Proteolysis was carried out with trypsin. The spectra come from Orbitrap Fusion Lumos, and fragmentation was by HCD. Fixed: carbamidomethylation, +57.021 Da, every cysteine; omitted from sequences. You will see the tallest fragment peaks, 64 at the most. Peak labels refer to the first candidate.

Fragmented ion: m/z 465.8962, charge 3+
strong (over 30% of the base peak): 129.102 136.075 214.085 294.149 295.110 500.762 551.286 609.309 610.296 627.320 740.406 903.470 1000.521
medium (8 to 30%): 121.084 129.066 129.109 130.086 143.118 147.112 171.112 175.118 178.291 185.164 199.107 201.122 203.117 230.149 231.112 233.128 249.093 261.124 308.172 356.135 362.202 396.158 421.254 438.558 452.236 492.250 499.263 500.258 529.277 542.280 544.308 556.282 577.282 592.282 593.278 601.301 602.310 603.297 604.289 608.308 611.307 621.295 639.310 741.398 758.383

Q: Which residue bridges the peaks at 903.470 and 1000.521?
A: Gap of 97.051 observed, consistent with residue mass 97.053 for proline (P).

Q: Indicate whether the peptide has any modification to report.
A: Yes. Mods: oxidation on M2.

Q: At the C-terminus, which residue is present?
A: K, that is, lysine.

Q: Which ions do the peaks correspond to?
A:
y1: 147.11
y3: 362.20
y4: 499.26
y5: 627.32
y6: 740.41
y7: 903.47
y7^2: 452.24
y8: 1000.52
y8^2: 500.76
y9^2: 551.29
b2: 295.11
b3: 396.16
y1-H2O: 129.10
y1-NH3: 130.09
y5-H2O: 609.31
y5-NH3: 610.30
y8-NH3^2: 492.25
y9-H2O^2: 542.28
b2-CH4SO: 231.11
internal TP-CO: 171.11
internal TP: 199.11
internal PY-CO: 233.13
internal PY: 261.12
Imm-Y: 136.08

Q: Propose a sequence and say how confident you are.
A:
1. FM[Oxidation]TPYIQHSQK: very strong

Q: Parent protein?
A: Nebulin (Neb, A0A571BF58), residues 76 to 86 (other genes whose proteins hold it: 1).

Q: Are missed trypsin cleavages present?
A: None.